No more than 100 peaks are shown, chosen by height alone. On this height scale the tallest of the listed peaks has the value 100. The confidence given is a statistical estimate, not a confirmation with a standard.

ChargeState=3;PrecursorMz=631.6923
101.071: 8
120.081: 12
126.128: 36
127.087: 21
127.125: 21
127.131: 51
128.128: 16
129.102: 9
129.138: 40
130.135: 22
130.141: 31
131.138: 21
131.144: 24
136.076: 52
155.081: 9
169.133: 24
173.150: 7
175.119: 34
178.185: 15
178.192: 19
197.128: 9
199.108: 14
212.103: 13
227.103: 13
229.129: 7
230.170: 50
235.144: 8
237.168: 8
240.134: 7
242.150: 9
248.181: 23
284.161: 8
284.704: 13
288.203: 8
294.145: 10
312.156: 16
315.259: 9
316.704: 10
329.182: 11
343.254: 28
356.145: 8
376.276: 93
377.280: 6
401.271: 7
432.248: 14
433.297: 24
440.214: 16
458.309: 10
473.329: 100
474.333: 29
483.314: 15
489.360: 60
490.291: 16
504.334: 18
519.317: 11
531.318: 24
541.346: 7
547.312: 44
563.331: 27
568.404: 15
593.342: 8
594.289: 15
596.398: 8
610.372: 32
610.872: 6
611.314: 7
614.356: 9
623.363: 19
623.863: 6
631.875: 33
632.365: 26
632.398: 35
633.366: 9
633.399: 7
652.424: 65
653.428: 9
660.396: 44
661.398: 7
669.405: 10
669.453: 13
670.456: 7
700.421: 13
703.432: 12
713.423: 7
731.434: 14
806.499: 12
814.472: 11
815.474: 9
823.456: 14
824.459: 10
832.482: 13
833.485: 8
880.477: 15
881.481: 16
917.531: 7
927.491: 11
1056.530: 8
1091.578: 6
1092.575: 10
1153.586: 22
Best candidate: [TMT6plex]-LPYGYGPGGVAGAAGK[TMT6plex]
Posterior probability: 99%
Calculated mass: 1892.0562 Da; Share of listed intensity explained: 39%; Bond coverage: 10 of 15; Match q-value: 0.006; Protein: Elastin (ELN, P15502); Position in protein: 226-241; Observed mass: 1892.055 Da; Residues whose order the peaks leave open: P2-G4, P7-G9, G12-A13
Fragment annotation:
  126.128 reporter ion
  127.125 reporter ion
  127.131 reporter ion
  128.128 reporter ion
  129.138 reporter ion
  130.135 reporter ion
  130.141 reporter ion
  131.138 reporter ion
  131.144 reporter ion
  136.076 Imm-Y
  212.103 int(GPG)
  230.170 whole tag
  315.259 a1
  316.704 y5++
  343.254 b1
  376.276 y1
  377.280 y1 13C
  433.297 y2
  504.334 y3
  632.398 a4
  633.399 a4 13C
  660.396 b4
  661.398 b4 13C
  703.432 y6
  823.456 b5
  824.459 b5 13C
  880.477 b6
  881.481 b6 13C
  1091.578 b9

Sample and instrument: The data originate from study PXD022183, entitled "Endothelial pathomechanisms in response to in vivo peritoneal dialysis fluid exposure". Species of origin: Homo sapiens. Digestion enzyme: trypsin. Spectra were recorded on Q Exactive using HCD fragmentation.